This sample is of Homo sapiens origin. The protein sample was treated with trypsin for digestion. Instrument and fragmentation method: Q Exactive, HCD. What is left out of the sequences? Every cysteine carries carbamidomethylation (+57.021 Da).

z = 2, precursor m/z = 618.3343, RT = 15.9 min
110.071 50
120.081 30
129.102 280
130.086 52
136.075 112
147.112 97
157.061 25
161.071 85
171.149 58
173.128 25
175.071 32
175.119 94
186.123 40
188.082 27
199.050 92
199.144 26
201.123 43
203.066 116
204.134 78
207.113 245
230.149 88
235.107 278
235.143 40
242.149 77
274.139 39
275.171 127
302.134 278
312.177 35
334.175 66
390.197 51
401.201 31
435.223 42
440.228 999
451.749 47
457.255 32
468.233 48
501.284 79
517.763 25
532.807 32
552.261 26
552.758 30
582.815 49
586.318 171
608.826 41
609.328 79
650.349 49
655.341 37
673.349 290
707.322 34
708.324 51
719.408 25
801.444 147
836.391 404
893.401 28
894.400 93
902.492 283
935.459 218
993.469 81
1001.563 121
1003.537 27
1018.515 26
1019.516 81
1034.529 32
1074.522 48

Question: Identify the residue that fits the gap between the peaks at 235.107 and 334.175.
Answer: The gap comes to 99.068. The residue that fits is valine (V), residue mass 99.068.

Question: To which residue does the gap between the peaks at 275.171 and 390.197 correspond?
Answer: Here the gap is 115.026, a match for aspartate (D) with its residue mass of 115.027.

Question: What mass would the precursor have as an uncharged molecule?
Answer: Multiplying (m/z − 1.00728) by 2 gives a neutral mass of 1234.654 Da.

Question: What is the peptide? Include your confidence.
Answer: AYVTKSPVDAGK
Confidence: very high

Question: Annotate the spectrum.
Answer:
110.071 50 unknown
120.081 30 unknown
129.102 280 y_1-18
130.086 52 y_1-17
136.075 112 imm Y
147.112 97 y_1
157.061 25 unknown
161.071 85 unknown
171.149 58 unknown
173.128 25 unknown
175.071 32 unknown
175.119 94 unknown
186.123 40 y_2-18
188.082 27 unknown
199.050 92 unknown
199.144 26 unknown
201.123 43 unknown
203.066 116 unknown
204.134 78 y_2
207.113 245 a_2
230.149 88 unknown
235.107 278 b_2
235.143 40 unknown
242.149 77 unknown
274.139 39 unknown
275.171 127 y_3
302.134 278 unknown
312.177 35 unknown
334.175 66 b_3
390.197 51 y_4
401.201 31 unknown
435.223 42 b_4
440.228 999 unknown
451.749 47 y_9^2+
457.255 32 unknown
468.233 48 unknown
501.284 79 y_10^2+
517.763 25 unknown
532.807 32 unknown
552.261 26 unknown
552.758 30 unknown
582.815 49 y_11^2+
586.318 171 y_6
608.826 41 unknown
609.328 79 prec-18^2+
650.349 49 b_6
655.341 37 y_7-18
673.349 290 y_7
707.322 34 unknown
708.324 51 unknown
719.408 25 unknown
801.444 147 y_8
836.391 404 unknown
893.401 28 unknown
894.400 93 unknown
902.492 283 y_9
935.459 218 unknown
993.469 81 unknown
1001.563 121 y_10
1003.537 27 unknown
1018.515 26 unknown
1019.516 81 unknown
1034.529 32 unknown
1074.522 48 unknown

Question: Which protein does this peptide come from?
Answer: Carboxymethylenebutenolidase homolog (CMBL, Q96DG6), residues 32 to 43.

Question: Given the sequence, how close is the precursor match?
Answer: Computed m/z 618.3352, giving -1.4 ppm error.